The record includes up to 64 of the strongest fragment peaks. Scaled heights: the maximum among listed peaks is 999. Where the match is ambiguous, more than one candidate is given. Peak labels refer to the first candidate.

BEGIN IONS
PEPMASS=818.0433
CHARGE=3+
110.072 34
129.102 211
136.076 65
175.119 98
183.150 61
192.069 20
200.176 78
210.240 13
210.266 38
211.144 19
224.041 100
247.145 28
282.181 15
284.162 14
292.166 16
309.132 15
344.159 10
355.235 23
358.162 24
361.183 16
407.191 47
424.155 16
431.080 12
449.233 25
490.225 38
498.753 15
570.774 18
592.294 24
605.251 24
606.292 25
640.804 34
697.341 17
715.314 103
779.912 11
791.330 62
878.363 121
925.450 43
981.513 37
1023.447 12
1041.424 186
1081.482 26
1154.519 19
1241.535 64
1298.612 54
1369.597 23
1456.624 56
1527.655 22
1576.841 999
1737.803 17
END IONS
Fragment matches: {"imm H": 110.072, "imm Y": 136.076, "y1": 175.119, "int PL-CO": 183.150, "int PL": 211.144, "int PLA": 282.181, "b2": 292.166, "int GGGH": 309.132, "y3-NH3": 344.159, "b7^2+": 358.162, "y3": 361.183, "b3": 407.191, "y4": 490.225, "b12^2+": 570.774, "y5": 605.251, "b13^2+": 606.292, "b14-H2O^2+": 640.804, "b15-H2O^2+": 697.341, "b7": 715.314, "y6": 791.330, "y7": 878.363, "b9": 925.450, "y8": 1041.424, "y9": 1154.519, "y10": 1241.535, "b14": 1298.612, "y12": 1369.597, "y13": 1456.624, "y14": 1527.655, "y16": 1737.803}
First choice: KYN[Deamidated]GGGHPLASGASIYSWDEADR
How sure: firm, 98%
Other contenders: none in contention
Modifications: deamidation on N3 | Precursor error: -0.4 ppm | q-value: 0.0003 | Source protein: Bifunctional oligoribonuclease and PAP phosphatase NrnA (nrnA, O34600) | Protein positions: 278-300 | Precursor neutral mass: 2451.108 Da | Order not fixed by the main ion series: K1-Y2, G4-H7, P8-L9, A21-D22

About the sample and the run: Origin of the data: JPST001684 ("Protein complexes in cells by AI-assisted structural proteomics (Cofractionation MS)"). The sample is from Bacillus subtilis subsp. subtilis str. 168. Sample conditions: strain: 168. Cleaved with trypsin. Tandem mass spectra were obtained on Q Exactive.